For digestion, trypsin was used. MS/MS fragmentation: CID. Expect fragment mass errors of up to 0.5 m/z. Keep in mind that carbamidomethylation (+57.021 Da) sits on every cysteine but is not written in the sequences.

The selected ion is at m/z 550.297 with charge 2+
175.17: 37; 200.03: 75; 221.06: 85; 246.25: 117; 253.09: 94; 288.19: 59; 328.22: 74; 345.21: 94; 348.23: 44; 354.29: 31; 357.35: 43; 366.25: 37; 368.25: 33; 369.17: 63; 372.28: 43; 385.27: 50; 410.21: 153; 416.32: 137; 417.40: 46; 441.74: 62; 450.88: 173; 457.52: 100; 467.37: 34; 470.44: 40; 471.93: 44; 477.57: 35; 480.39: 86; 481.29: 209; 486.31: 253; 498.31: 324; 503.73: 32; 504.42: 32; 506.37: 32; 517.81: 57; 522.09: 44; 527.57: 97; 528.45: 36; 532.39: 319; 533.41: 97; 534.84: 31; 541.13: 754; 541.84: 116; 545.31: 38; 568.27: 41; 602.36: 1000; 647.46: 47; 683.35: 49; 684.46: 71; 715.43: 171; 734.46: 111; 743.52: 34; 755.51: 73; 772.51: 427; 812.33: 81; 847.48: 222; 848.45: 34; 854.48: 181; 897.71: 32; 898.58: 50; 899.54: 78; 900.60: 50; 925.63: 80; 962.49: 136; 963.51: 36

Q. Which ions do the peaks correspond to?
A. y1+ at 175.17; y2+ at 246.25; y3+ at 345.21; y4+ at 416.32; y5+ at 545.31; y6+ at 602.36; y7+ at 715.43; y8+ at 772.51; y9++ at 450.88; y10++ at 486.31; b5+ at 385.27; b6+ at 498.31; b8+ at 684.46; b10+ at 854.48; b11+ at 925.63; b5-NH3+ at 368.25; b6-H2O+ at 480.39; b6-NH3+ at 481.29; precursor-H2O++ at 541.13; y4+ iso1 at 417.40

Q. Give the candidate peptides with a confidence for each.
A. GAAQGIGEAVAR - almost certain, 99%

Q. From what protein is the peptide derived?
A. 2,3-dihydro-2,3-dihydroxybenzoate dehydrogenase (dhbA, P39071), residues 15 to 26.

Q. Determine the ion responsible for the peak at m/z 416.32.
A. Peak at m/z 416.32, assigned y4+: the last 4 residues (AVAR), charge 1+.

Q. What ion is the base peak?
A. Assignment for m/z 602.36: y6+, i.e. the last 6 residues (GEAVAR), charge 1+.

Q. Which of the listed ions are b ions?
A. b5, b6, b8, b10 and b11.